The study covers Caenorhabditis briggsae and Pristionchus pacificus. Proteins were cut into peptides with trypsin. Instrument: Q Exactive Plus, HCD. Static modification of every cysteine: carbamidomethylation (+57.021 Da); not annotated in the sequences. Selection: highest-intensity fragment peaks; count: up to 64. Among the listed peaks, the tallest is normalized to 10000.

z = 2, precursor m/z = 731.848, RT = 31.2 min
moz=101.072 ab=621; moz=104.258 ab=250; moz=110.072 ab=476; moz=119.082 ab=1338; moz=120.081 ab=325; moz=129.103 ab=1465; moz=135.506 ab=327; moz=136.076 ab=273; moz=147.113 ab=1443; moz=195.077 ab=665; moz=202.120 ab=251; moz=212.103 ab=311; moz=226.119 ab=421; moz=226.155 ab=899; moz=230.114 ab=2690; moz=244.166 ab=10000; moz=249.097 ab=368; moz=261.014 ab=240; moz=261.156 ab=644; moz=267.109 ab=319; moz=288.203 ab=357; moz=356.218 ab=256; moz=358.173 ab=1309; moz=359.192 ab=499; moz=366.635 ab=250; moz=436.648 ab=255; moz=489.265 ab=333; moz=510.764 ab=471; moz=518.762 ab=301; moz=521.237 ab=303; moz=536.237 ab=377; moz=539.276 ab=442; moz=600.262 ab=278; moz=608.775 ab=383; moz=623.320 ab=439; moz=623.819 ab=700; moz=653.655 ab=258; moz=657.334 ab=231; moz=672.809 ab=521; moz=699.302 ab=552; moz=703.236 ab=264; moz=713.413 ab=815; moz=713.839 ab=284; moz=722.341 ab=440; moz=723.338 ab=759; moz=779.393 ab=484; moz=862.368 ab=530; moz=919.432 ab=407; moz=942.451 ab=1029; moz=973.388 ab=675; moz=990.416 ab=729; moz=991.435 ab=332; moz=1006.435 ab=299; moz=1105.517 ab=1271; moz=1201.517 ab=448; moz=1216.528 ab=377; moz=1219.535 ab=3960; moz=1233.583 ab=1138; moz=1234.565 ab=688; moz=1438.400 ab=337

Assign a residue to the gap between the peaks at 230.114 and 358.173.
The gap amounts to 128.059; the matching residue is glutamine (Q) at residue mass 128.059.

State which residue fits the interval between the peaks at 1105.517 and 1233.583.
Gap 128.066: glutamine (Q), residue mass 128.059.

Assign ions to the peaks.
immonium Q = 101.07, y1-18 = 129.10, immonium Y = 136.08, y1 = 147.11, a2 = 202.12, b2-18 = 212.10, y2-18 = 226.16, b2 = 230.11, y2 = 244.17, b3 = 358.17, y3 = 359.19, b4 = 521.24, int(YEKD) = 536.24, y9-17^2 = 608.78, y10-17^2 = 672.81, parent-17^2 = 723.34, y6 = 779.39, y7 = 942.45, y8 = 1105.52, b9-18 = 1201.52, b9 = 1219.54, y9 = 1233.58

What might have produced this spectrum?
TQQYYYEKDPK
Posterior probability: 0.99

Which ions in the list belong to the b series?
b2, b3, b4 and b9.

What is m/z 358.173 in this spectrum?
What appears at m/z 358.173 is b3, namely the first 3 residues (TQQ), charge 1+.